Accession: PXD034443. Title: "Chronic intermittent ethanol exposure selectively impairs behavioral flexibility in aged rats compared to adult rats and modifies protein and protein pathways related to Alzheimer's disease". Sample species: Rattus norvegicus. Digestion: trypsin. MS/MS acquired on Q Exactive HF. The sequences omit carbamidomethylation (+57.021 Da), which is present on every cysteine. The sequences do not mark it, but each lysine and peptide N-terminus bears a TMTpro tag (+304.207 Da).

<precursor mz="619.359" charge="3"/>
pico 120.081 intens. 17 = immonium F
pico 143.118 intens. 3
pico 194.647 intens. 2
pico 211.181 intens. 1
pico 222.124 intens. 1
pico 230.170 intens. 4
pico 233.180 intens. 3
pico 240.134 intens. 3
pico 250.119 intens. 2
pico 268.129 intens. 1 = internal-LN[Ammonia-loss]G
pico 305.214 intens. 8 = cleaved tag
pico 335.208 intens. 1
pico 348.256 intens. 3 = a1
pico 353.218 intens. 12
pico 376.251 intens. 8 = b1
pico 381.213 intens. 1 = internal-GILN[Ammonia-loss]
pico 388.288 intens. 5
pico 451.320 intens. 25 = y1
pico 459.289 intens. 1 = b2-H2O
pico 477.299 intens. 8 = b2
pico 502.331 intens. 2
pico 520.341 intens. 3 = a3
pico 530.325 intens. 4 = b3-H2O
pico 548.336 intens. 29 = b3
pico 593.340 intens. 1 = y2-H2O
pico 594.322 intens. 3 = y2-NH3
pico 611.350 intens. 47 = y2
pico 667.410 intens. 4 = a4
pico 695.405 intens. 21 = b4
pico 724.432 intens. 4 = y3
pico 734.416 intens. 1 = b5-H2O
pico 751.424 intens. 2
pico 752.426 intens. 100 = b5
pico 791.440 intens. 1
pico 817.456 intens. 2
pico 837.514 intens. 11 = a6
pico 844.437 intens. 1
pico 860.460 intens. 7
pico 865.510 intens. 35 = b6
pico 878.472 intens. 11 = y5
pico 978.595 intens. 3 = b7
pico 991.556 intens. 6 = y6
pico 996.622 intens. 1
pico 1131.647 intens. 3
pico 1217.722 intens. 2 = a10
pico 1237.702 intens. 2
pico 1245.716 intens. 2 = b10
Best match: ATAFGILN[Ammonia-loss]GLCK (confidence 0.75)